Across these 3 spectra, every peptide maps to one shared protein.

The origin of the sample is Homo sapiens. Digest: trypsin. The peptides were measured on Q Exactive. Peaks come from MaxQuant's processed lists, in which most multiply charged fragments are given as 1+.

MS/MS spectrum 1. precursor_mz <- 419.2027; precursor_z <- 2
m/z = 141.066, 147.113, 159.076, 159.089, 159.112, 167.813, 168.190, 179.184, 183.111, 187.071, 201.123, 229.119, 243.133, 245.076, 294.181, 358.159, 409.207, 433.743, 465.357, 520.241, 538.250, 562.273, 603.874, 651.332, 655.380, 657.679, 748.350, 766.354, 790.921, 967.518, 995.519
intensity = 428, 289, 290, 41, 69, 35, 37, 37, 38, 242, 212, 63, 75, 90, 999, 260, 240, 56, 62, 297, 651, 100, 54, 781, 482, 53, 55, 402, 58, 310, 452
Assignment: ADIEDFK
Posterior probability: 0.99
Annotated peaks:
147.113 y1
159.076 a2
187.071 b2
201.123 int. DI-CO
229.119 int. DI
243.133 int. IE
245.076 int. ED
294.181 y2
358.159 int. DIE
409.207 y3
520.241 y4-H2O
538.250 y4
651.332 y5
748.350 y6-H2O
766.354 y6

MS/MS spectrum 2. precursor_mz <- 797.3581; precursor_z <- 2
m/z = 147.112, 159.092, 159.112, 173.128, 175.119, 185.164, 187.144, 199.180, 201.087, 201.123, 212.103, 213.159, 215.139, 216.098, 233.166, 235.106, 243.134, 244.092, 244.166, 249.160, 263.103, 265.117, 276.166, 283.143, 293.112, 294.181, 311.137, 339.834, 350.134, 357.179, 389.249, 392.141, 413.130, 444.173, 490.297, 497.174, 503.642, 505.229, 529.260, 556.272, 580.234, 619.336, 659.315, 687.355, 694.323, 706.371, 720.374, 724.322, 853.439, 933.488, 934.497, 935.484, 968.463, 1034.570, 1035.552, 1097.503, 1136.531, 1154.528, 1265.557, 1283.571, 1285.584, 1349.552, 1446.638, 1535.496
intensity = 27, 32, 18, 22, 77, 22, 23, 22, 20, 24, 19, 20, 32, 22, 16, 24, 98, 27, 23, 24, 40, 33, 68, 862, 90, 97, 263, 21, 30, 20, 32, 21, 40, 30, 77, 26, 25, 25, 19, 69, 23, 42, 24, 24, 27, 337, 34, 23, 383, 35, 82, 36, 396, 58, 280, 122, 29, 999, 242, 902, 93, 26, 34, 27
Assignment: FYEGEDFSETLTR
Posterior probability: 0.99
Annotated peaks:
175.119 y1
187.144 int. TL-CO
215.139 int. TL
235.106 int. FS
263.103 int. DF
265.117 int. YE-CO
276.166 y2
283.143 a2
293.112 int. YE
311.137 b2
350.134 int. YEG
389.249 y3
392.141 int. EDF
490.297 y4
619.336 y5
706.371 y6
853.439 y7
968.463 y8
1097.503 y9
1154.528 y10
1265.557 y11-H2O
1283.571 y11
1446.638 y12

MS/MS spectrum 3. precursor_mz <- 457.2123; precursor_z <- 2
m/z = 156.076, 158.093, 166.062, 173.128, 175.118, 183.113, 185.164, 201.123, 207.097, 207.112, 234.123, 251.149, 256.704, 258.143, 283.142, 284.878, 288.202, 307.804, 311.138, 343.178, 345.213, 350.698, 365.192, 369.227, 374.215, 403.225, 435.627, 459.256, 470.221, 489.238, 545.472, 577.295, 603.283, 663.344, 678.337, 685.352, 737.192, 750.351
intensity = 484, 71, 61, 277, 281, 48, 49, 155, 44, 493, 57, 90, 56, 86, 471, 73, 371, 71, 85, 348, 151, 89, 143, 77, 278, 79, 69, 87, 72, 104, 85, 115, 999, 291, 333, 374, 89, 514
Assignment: YFNDAQR
Posterior probability: 0.99
Annotated peaks:
158.093 y1-NH3
175.118 y1
283.142 a2
311.138 b2
374.215 y3
489.238 y4
603.283 y5
750.351 y6

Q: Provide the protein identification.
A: Endoplasmic reticulum chaperone BiP (HSPA5, P11021).

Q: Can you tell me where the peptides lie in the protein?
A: YFNDAQR (175-181), FYEGEDFSETLTR (312-324), ADIEDFK (611-617).

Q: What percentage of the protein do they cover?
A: 27 of 654 residues, which is 4%.